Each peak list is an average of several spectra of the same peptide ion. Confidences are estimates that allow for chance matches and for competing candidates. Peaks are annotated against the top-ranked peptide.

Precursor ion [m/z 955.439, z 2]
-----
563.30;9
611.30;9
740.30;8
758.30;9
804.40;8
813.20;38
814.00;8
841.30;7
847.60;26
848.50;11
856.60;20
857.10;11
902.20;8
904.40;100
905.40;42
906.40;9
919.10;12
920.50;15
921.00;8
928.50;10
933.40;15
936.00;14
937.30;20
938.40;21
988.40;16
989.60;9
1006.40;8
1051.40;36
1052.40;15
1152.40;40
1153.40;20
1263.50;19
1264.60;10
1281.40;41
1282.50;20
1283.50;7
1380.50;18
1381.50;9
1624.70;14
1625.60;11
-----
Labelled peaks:
y5	563.30
b6-H2O	611.30
b7-H2O	740.30
b7	758.30
y14++	813.20
b8-H2O	841.30
y15++	856.60
y8	904.40
y8 13C	905.40
b9-H2O	988.40
b9-H2O 13C	989.60
b9	1006.40
y9	1051.40
y9 13C	1052.40
y10	1152.40
y10 13C	1153.40
y11-H2O	1263.50
y11-H2O 13C	1264.60
y11	1281.40
y11 13C	1282.50
y12	1380.50
y12 13C	1381.50
y14	1624.70
y14 13C	1625.60
Sequence: TPSPFVETFPEDEEASK
Estimated probability: 99%
Monoisotopic mass: 1908.8629 Da
Cleavages seen: 8 of 16
Source protein: Glutamate--cysteine ligase catalytic subunit (Gclc, P19468)
Stretches of unproven order: T1-P2, P4-F5, P10-D12, E13-K17

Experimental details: organism=Rattus norvegicus. Ions fragmented via CID. Fragments were measured at unit resolution, so match them within 0.5 m/z.